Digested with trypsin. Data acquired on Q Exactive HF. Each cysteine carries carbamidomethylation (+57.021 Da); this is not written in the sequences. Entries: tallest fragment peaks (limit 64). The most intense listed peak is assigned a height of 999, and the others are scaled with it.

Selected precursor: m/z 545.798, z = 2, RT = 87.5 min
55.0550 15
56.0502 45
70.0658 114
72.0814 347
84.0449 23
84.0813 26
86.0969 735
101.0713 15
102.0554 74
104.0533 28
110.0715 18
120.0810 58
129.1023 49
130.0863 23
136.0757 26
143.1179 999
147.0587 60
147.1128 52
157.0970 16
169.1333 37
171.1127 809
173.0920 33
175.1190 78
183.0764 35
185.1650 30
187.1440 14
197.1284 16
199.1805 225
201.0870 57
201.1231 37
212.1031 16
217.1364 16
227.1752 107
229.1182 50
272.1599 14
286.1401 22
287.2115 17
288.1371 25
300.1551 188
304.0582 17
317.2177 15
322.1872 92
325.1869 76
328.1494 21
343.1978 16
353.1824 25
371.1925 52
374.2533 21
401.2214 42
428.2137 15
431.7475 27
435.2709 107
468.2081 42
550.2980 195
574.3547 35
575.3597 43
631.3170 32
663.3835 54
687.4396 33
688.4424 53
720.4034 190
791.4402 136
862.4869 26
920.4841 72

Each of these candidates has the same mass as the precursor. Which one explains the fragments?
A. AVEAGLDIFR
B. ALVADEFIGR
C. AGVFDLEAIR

A; AVEAGLDIFR.

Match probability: 0.99
Explained peaks:
ion	m/z
y1	175.1190
y2	322.1872
y3	435.2709
y4	550.2980
y5	663.3835
y6	720.4034
y7	791.4402
y8	920.4841
b2	171.1127
b3	300.1551
b4	371.1925
b5	428.2137
b4-H2O	353.1824
a2	143.1179
a3	272.1599
a4	343.1978
int(EA-CO)	173.0920
int(EA-H2O)	183.0764
int(EA)	201.0870
int(VE-CO)	201.1231
int(VE)	229.1182
int(GLD)	286.1401
imm(V)	72.0814
imm(E-H2O)	84.0449
imm(L/I)	86.0969
imm(E)	102.0554
imm(F)	120.0810